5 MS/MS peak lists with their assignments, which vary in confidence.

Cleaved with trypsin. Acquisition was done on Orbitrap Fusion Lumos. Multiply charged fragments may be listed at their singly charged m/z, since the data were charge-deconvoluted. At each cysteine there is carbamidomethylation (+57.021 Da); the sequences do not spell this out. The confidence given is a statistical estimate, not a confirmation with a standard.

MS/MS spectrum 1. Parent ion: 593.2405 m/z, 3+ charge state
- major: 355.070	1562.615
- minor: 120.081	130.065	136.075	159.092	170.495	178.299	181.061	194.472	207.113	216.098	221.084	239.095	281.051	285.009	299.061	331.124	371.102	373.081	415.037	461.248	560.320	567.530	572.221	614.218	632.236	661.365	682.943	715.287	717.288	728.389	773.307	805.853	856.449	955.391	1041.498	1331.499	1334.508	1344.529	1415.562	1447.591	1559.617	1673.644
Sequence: no reliable match

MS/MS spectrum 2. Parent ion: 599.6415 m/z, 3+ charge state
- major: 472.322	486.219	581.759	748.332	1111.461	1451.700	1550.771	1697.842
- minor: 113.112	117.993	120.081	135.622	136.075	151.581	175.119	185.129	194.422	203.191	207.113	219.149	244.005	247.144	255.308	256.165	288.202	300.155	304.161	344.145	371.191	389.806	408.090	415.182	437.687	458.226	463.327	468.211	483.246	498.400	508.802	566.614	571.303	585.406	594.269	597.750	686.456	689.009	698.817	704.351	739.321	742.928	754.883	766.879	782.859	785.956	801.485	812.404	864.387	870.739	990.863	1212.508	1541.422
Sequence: VFVAEPSVEDTIAILR, carrying a calcium ion in place of two protons (+37.947 Da) at an undetermined site
Match confidence: good
Interpreted peaks: 120.081 imm(F), 175.119 y1, 185.129 internal-IA, 219.149 a2, 247.144 b2, 288.202 y2, 344.145 internal-VED, 472.322 y4, 566.614 y15^3, 585.406 y5, 686.456 y6, 766.879 y14-H2O^2, 801.485 y7, 1111.461 b10, 1212.508 b11, 1451.700 y13, 1550.771 y14, 1697.842 y15

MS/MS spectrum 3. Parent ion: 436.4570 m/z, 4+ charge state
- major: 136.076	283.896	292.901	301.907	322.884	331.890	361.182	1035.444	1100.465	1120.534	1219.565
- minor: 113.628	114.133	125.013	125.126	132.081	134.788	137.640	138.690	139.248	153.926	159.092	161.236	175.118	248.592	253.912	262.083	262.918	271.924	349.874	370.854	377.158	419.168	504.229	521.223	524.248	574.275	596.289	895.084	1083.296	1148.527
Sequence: WELTIPQELAYGER + a calcium ion in place of two protons (+37.947 Da) (site open)
Match confidence: tentative
Interpreted peaks: 136.076 imm(Y), 159.092 imm(W), 175.118 y1, 361.182 y3, 524.248 y4, 1035.444 b8, 1100.465 y9, 1120.534 a9, 1148.527 b9, 1219.565 b10

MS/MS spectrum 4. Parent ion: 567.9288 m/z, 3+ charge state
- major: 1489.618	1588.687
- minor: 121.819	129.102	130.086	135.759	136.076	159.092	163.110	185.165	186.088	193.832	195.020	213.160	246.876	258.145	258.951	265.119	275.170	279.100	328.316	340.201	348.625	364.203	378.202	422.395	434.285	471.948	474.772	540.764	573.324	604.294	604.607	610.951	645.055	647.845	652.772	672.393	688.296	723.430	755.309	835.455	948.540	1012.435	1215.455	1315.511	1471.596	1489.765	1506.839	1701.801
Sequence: IVNAYEAWEEAEQK with a sodium ion in place of a proton (+21.982 Da) (unlocalised)
Match confidence: good
Interpreted peaks: 129.102 y1-H2O, 130.086 y1-NH3, 136.076 imm(Y), 159.092 imm(W), 185.165 a2, 186.088 internal-NA, 213.160 b2, 258.145 y2-NH3, 275.170 y2, 604.294 y5, 652.772 y10^2, 688.296 y11^2, 755.309 y6, 1012.435 y8, 1471.596 y12-H2O, 1489.618 y12, 1588.687 y13

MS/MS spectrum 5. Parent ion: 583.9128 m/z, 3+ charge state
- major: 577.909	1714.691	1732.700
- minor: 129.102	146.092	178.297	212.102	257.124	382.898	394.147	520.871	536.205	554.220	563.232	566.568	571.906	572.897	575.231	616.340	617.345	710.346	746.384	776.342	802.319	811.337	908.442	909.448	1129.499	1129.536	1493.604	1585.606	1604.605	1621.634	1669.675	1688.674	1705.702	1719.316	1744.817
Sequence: QQIEEATSDYDREK plus a calcium ion in place of two protons (+37.947 Da), site not determined
Match confidence: tentative
Interpreted peaks: 129.102 y1-H2O, 257.124 b2, 577.909 precursor-H2O^3, 710.346 y5, 802.319 b13^2, 811.337 y13^2, 1493.604 y12, 1585.606 b13-H2O